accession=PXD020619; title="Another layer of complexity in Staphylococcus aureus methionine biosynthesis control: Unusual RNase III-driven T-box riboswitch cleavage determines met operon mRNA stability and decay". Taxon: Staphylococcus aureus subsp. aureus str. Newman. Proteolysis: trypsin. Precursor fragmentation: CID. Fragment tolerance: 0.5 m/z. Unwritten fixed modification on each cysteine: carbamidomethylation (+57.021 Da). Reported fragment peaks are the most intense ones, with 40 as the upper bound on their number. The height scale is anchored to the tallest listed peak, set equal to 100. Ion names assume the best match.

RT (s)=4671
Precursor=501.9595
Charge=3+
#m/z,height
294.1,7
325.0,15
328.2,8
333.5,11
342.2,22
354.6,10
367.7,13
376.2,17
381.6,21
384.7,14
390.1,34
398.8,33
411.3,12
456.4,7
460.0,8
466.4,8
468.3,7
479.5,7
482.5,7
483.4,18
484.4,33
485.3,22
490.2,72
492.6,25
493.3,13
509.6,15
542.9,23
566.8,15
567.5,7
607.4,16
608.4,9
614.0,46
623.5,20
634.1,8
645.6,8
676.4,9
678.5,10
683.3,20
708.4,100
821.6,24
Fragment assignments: y2 at 294.1, b6++ at 342.2, y6++ at 354.6, b7++ at 398.8, y7++ at 411.3, y5 at 607.4, b6 at 683.3, y6 at 708.4, y7 at 821.6
Possible sequences: {"GRLNNQITSIIFK": "very high, 99%"}
Modified residues: none
Calculated mass: 1502.8569 Da
Precursor error: -0.2 ppm
Explained intensity: 32%
Bond coverage: 4 of 12
Source protein: Phosphoribosylaminoimidazole-succinocarboxamide synthase (purC, A6QFS5)
Location: 44-56
Species: Staphylococcus aureus
Stretches of unproven order: G1-Q6, S9-I11, F12-K13